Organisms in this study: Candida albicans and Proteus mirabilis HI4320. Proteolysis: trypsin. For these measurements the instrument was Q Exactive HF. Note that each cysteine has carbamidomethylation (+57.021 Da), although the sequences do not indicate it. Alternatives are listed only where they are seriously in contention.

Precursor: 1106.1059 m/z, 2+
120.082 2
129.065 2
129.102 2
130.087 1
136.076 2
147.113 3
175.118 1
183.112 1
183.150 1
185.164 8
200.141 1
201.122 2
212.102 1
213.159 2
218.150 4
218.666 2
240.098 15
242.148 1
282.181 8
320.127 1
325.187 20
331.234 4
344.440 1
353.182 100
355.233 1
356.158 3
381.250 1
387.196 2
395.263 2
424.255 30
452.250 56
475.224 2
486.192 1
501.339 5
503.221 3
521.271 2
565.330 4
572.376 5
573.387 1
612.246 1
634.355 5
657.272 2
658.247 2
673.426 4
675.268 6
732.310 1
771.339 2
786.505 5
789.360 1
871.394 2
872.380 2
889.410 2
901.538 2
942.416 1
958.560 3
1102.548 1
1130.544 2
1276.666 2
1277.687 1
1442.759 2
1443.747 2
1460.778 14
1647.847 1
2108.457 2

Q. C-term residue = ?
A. Lysine [K].

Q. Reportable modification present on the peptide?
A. Yes. Modification list: cyclisation to pyroglutamate on the N-terminus.

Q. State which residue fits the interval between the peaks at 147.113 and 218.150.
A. Delta = 71.037; match: alanine (A) (residue mass 71.037).

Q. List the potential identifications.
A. [-17.0265]-QQLVISVPSGNFGDLTAGLLAK, confident

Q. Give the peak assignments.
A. 353.18 b3; 452.25 b4; 424.26 a4; 325.19 a3; 240.10 b2; 1460.78 y15; 185.16 int. LV-CO; 786.51 y8; 634.36 b6-H2O; 501.34 y5; 572.38 y6; 565.33 b5; 218.15 y2; 673.43 y7; 331.23 y3; 147.11 y1; 503.22 int. PSGNF; 958.56 y10; 356.16 int. PSGN; 1443.75 y15-NH3; 213.16 int. LV; 201.12 y2-NH3; 120.08 Imm-F; 901.54 y9; 129.10 y1-H2O; 1442.76 y15-H2O; 129.07 int. AG; 130.09 y1-NH3; 212.10 a2; 355.23 int. AGLL; 242.15 int. QL; 200.14 y2-H2O

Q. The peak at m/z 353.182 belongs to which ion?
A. Peak m/z 353.182 -> b3: the first 3 residues (QQL), charge 1+.

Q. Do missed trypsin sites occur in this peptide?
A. Missed sites: 0.

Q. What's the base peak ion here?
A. The peak at m/z 353.182 comes from b3, that is, the first 3 residues (QQL), charge 1+.